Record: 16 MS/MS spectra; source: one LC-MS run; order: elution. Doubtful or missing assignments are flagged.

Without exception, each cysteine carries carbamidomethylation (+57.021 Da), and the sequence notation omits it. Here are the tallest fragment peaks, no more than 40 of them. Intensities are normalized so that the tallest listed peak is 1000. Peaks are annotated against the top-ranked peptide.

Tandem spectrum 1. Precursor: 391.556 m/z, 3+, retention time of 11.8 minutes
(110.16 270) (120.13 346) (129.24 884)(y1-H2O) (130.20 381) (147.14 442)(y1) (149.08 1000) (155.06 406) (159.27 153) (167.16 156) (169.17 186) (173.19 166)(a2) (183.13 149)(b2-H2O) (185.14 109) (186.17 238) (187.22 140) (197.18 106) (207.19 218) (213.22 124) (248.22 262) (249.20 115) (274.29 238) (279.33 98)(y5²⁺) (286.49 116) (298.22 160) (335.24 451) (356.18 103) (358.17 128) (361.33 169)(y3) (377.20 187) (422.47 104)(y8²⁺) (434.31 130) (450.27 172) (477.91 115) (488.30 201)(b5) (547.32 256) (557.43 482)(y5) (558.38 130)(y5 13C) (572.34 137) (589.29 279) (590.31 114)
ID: EAETGKPVTLK (confident, 99%)
Chemical formula: C51H89N13O18 | Share of listed intensity explained: 29% | Observed mass: 1171.646 Da

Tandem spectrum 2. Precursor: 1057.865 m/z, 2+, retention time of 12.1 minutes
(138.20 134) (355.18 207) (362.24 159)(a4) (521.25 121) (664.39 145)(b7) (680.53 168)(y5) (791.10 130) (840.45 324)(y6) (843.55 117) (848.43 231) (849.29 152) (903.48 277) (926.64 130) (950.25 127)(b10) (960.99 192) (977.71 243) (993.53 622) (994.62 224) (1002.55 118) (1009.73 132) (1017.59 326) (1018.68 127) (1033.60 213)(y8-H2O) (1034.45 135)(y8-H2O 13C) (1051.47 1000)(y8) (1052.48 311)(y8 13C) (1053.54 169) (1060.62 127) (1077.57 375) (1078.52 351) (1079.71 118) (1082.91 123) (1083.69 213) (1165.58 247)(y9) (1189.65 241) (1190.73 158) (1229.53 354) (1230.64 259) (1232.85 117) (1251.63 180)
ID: DGGCCGGDGNNPNCCMNQK (probable, 90%)
Chemical formula: C75H119N29O33S5 | Share of listed intensity explained: 31% | Observed mass: 2113.715 Da

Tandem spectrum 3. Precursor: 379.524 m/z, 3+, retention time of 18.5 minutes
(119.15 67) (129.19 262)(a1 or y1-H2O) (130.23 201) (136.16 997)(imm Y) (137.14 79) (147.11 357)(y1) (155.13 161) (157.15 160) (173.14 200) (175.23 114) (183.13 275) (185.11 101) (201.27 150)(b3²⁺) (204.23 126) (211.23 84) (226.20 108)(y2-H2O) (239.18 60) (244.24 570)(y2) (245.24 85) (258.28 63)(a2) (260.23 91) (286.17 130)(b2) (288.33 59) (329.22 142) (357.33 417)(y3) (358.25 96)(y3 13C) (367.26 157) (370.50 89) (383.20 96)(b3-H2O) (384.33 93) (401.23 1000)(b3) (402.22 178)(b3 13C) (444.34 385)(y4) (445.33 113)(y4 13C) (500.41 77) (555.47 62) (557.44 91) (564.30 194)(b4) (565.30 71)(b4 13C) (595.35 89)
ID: REDYESLPK (confident, 99%)
Chemical formula: C49H77N13O18 | Share of listed intensity explained: 66% | Observed mass: 1135.550 Da

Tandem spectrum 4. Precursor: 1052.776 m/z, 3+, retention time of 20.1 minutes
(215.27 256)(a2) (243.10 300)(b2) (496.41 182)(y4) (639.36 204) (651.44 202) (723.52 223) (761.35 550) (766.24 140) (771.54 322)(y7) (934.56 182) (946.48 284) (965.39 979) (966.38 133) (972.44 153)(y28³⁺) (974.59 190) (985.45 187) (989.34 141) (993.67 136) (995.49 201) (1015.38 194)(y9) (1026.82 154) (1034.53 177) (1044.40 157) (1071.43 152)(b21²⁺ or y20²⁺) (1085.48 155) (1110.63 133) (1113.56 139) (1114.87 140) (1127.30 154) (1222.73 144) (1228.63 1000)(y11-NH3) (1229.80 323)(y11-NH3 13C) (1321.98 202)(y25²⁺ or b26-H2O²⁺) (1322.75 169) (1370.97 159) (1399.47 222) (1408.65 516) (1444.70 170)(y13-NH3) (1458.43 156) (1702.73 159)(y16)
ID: ELVGDTGSQEGDHEPSGSETEEDTSSSPHR (possible, 60%)
Observed mass: 3155.306 Da

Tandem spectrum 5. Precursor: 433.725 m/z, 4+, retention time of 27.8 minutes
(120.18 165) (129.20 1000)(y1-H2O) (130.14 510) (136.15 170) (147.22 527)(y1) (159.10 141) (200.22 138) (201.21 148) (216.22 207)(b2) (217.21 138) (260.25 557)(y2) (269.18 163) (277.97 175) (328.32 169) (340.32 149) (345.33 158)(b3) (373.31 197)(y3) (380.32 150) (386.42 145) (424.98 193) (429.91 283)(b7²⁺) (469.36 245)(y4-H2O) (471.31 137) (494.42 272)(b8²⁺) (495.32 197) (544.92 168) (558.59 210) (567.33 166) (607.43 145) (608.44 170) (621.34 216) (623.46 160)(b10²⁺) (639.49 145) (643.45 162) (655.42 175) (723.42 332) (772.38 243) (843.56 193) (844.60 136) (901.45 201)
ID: SKEEIRDEEENIIK (confident, 99%)
Chemical formula: C72H122N20O29 | Share of listed intensity explained: 39% | Observed mass: 1730.871 Da

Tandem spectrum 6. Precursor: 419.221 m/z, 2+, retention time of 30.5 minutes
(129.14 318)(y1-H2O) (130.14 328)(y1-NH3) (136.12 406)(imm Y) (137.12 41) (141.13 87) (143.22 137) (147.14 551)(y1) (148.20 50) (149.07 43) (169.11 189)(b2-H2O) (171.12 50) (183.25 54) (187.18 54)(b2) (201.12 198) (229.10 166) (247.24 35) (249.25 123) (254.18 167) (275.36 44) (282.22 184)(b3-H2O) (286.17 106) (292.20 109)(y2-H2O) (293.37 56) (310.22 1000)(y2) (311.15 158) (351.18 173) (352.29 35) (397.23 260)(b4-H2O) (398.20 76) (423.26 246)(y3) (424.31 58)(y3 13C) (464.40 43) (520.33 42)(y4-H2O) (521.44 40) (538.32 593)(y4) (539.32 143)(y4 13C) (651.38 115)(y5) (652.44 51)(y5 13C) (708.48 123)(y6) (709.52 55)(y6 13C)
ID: EGLDIYK (confident, 99%)
Chemical formula: C38H60N8O13 | Share of listed intensity explained: 72% | Observed mass: 836.427 Da

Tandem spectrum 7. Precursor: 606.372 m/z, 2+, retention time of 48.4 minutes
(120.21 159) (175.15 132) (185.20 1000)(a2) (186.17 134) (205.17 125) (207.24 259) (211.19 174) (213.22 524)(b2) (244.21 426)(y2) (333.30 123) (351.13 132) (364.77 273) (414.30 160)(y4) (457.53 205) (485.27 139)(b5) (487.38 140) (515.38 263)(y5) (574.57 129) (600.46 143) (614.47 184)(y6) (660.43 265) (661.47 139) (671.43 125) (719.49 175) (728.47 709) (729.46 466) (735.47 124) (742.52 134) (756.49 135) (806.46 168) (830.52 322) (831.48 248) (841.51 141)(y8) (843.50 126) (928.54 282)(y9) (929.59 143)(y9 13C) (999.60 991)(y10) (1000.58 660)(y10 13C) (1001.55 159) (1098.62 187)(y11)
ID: IVASNLVTGLPK (confident, 99%)
Chemical formula: C55H98N14O16 | Share of listed intensity explained: 48% | Observed mass: 1210.729 Da

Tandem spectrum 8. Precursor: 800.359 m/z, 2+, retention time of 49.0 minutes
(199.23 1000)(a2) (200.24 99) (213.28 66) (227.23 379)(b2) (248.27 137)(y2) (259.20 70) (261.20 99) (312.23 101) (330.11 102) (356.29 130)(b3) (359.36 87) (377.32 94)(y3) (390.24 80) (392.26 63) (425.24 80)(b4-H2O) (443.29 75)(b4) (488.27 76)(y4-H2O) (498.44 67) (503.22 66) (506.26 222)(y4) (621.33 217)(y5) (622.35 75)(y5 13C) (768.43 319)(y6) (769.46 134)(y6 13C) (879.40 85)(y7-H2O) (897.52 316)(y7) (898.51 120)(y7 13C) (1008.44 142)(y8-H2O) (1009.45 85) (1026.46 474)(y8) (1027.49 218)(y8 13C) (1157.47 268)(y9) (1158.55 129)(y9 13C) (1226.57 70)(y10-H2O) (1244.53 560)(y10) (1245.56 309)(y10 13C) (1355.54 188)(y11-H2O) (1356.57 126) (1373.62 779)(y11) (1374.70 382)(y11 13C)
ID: LIESMEEFDEETK (confident, 99%)
Chemical formula: C68H106N14O28S | Share of listed intensity explained: 86% | Observed mass: 1598.703 Da

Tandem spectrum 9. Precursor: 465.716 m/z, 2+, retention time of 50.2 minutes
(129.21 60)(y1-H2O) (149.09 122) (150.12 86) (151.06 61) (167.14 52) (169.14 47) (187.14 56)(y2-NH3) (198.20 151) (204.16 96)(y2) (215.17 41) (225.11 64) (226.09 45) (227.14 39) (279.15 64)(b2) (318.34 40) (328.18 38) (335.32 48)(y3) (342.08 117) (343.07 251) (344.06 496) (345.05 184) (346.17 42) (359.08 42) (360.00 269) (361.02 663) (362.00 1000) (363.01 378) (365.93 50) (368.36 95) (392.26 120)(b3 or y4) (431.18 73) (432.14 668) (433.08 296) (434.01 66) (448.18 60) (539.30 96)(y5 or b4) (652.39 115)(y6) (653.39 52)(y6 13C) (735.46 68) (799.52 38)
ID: M(ox)MLFGMGK (possible, 45%); alternatively MM(ox)LFGMGK (possible, 40%)
Observed mass: 929.417 Da

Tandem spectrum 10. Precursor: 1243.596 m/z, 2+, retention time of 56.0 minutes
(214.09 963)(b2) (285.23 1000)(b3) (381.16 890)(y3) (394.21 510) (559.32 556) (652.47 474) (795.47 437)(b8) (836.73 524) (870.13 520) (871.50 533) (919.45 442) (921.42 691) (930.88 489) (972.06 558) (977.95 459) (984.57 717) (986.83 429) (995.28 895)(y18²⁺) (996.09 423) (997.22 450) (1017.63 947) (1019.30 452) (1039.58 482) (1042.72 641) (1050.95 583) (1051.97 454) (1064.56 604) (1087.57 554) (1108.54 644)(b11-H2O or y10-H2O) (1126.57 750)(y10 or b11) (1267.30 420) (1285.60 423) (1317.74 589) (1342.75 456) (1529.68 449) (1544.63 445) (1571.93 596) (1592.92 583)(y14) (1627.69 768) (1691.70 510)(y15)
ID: VNAVNPTVVMTSM(ox)GQATWSDPHK (possible, 55%); alternatively VNAVNPTVVM(ox)TSMGQATWSDPHK (unlikely, 30%)
Observed mass: 2485.177 Da

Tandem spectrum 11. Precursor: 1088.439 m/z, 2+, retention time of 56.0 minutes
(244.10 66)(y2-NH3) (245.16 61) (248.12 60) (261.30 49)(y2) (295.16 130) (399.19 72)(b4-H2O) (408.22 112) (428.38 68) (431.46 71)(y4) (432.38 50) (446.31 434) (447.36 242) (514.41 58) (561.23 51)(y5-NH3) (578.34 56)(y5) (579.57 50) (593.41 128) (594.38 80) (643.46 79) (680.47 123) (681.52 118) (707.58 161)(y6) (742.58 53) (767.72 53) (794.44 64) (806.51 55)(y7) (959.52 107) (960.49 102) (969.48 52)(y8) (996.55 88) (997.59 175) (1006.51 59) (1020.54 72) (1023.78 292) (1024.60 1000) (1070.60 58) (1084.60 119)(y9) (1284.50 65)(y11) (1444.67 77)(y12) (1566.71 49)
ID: GDDEEGECSIDYVEM(ox)AVNK (probable, 90%)
Chemical formula: C87H134N22O39S2 | Share of listed intensity explained: 18% | Observed mass: 2174.863 Da

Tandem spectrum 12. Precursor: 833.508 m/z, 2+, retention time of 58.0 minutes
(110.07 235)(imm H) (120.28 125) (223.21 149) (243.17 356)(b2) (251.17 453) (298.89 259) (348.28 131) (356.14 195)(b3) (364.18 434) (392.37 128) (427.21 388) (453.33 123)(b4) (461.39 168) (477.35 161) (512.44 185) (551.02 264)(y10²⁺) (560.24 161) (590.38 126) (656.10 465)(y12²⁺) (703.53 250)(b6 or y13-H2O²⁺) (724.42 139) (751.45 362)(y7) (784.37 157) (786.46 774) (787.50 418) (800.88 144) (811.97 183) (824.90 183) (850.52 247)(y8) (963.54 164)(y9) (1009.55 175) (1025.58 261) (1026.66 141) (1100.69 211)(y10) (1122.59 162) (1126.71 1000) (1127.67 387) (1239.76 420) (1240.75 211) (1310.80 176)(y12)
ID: IEIPIHIVPHVTIGK (confident, 99%)
Chemical formula: C79H132N20O19 | Share of listed intensity explained: 29% | Observed mass: 1665.001 Da

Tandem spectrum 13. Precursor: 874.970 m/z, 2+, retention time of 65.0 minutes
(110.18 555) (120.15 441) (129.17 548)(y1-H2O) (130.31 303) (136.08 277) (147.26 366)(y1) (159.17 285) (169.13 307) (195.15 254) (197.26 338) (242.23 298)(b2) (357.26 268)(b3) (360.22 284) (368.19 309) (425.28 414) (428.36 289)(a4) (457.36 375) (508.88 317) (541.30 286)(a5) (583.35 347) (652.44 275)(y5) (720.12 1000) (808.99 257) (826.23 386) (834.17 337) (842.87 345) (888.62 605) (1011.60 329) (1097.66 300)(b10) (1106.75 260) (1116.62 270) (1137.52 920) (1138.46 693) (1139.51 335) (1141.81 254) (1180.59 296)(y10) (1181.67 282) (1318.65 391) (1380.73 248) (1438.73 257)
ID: KLDVLSNDLVM(ox)NMLK (possible, 55%); alternatively KLDVLSNDLVMNM(ox)LK (unlikely, 35%)
Observed mass: 1747.925 Da

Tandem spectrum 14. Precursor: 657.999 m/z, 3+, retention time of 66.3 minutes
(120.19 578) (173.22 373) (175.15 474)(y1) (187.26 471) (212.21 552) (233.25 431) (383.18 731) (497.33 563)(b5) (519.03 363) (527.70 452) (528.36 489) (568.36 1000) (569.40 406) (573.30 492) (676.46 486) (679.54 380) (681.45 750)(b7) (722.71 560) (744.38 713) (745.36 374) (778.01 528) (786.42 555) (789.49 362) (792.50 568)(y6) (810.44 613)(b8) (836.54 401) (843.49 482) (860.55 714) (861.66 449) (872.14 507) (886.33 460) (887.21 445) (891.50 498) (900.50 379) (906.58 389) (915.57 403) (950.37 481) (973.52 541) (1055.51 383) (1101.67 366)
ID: (pyro)-QLSGQLAELKEQMTEQR (probable, 90%)
Chemical formula: C82H138N24O30S | Share of listed intensity explained: 15% | Observed mass: 1970.975 Da

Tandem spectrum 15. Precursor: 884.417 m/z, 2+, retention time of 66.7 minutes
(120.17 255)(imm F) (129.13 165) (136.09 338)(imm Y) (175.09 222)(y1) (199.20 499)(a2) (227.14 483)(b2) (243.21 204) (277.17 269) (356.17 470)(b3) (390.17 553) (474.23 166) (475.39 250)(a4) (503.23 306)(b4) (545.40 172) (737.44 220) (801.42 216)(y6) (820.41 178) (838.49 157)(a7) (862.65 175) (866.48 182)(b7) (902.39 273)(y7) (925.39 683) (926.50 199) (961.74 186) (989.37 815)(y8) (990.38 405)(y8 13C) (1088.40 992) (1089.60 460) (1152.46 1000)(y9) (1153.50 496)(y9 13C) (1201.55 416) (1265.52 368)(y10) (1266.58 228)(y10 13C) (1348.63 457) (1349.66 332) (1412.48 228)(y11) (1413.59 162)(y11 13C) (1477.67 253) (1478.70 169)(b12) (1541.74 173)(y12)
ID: ILEFLYSTSYNM(ox)DR (confident, 99%)
Chemical formula: C79H118N18O26S | Share of listed intensity explained: 56% | Observed mass: 1766.819 Da

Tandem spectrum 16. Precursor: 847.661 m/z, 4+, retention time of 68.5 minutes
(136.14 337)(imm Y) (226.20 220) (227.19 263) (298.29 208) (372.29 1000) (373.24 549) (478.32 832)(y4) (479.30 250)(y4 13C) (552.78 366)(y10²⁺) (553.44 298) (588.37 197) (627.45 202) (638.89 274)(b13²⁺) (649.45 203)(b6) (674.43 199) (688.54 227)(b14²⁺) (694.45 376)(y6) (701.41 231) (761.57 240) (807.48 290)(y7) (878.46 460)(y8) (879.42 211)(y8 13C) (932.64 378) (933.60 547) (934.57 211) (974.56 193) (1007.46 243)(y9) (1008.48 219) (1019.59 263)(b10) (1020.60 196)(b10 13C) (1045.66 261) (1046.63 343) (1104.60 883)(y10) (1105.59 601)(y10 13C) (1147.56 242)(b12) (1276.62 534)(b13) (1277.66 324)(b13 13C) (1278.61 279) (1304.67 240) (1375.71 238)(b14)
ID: GYSFGHPSSVAGEVVFNTGLGGYPEAITDPAYK (probable, 90%)
Chemical formula: C155H223N37O49 | Share of listed intensity explained: 54% | Observed mass: 3386.615 Da

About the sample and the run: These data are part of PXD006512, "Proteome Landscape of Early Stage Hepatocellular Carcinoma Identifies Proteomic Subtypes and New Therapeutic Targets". The sample derives from Homo sapiens. The peptides come from proteins digested with trypsin. Instrument used: Orbitrap Fusion. Fragmentation used: HCD. Fragments were measured at unit resolution, so match them within 0.5 m/z.